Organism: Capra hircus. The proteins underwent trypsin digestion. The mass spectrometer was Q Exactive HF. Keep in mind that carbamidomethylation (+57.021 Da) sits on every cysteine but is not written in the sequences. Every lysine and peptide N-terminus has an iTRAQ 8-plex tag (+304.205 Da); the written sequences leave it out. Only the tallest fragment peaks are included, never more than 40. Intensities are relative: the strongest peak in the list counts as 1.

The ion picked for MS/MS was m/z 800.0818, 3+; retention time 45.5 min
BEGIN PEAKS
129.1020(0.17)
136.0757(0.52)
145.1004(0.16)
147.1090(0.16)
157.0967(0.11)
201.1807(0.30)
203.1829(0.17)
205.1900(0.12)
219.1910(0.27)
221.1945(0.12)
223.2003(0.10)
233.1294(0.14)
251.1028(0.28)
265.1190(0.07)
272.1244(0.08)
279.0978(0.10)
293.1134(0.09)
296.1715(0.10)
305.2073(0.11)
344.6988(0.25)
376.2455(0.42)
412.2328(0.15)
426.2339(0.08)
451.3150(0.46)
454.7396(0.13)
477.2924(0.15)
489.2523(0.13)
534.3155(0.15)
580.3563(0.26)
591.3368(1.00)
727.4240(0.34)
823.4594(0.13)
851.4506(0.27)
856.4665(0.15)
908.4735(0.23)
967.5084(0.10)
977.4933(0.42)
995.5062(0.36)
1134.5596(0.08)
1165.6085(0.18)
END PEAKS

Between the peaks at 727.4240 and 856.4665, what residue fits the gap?
The gap comes to 129.0425. The residue that fits is glutamate (E), residue mass 129.0426.

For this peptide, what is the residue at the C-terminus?
Lysine (K).

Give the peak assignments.
451.3150 -> y1, 580.3563 -> y2, 727.4240 -> y3, 856.4665 -> y4, 1134.5596 -> y6, 376.2455 -> b1, 477.2924 -> b2, 534.3155 -> b3, 591.3368 -> b4, 851.4506 -> b6, 908.4735 -> b7, 995.5062 -> b8, 1165.6085 -> b10, 977.4933 -> b8-H2O, 823.4594 -> a6, 967.5084 -> a8, 129.1020 -> internal GV-CO, 157.0967 -> internal GV, 251.1028 -> internal DY-CO, 265.1190 -> internal YE-CO, 272.1244 -> internal GVD, 279.0978 -> internal DY, 293.1134 -> internal YE, 136.0757 -> Imm-Y

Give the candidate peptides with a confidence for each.
ATGGPYGSLGVDYEFEK
How sure: high